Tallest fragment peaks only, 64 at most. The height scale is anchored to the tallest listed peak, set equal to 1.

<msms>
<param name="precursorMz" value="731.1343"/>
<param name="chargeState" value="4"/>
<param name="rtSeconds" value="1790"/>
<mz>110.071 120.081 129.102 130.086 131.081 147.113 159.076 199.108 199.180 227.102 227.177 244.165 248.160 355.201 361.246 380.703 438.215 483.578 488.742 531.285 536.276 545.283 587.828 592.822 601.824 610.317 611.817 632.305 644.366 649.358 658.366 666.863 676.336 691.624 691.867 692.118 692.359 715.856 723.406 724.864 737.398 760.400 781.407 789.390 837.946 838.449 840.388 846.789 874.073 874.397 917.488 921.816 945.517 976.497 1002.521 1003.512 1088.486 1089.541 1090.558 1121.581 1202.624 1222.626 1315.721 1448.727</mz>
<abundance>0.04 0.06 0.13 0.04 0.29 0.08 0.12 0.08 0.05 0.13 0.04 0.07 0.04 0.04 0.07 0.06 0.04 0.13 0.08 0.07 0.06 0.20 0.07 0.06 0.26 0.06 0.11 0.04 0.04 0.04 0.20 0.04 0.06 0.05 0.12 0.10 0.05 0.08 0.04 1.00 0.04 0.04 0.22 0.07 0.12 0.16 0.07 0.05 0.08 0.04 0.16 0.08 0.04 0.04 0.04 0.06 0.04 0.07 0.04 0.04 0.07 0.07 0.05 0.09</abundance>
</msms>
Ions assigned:
immonium F: 120.081
y1-H2O: 129.102
y1-NH3: 130.086
a2: 131.081
y1: 147.113
b2: 159.076
internal PE-CO: 199.108
internal IL-CO: 199.180
internal PE: 227.102
internal IL: 227.177
y2: 248.160
y3: 361.246
y13 3+: 483.578
y11 2+: 611.817
internal PEKNY: 632.305
y12 2+: 676.336
y13-H2O 2+: 715.856
y13 2+: 724.864
b13 2+: 737.398
internal PEKNYK: 760.400
y14 2+: 781.407
y15 2+: 837.946
y15 2+ 13C: 838.449
y8: 917.488
y24 3+: 921.816
y18 2+: 1002.521
y10: 1121.581
y11: 1222.626
y13: 1448.727
Candidate peptides:
#1 SAPEKNYKDTILLPETGFPMRGDLTK | 0.90
Elemental formula: C130H209N33O41S | Monoisotopic mass: 2920.5004 Da | Precursor error: +2.6 ppm | Matched intensity: 59% | Cleavages seen: 12 of 25 | Measured neutral mass: 2920.508 Da | Residues whose order the peaks leave open: S1-A2, P3-K8, D9-I11, G17-F18, P19-D23
Probably co-isolated: SRPVRKEDLEQFDLIVGMDRENLR, 4+, precursor 729.64. Ions: y4 531.285, y9 1089.541, y10 1202.624, y11 1315.721

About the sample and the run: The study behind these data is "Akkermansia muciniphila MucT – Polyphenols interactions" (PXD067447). This sample is of Akkermansia muciniphila ATCC BAA-835 origin. Recorded for this sample: strain: MucT (ATCC BAA-835); material: cells; medium: basal medium; treatment: vehicle control; time: 12 h. Digestion protease: trypsin. Spectra were recorded on Orbitrap Exploris 480 using HCD fragmentation.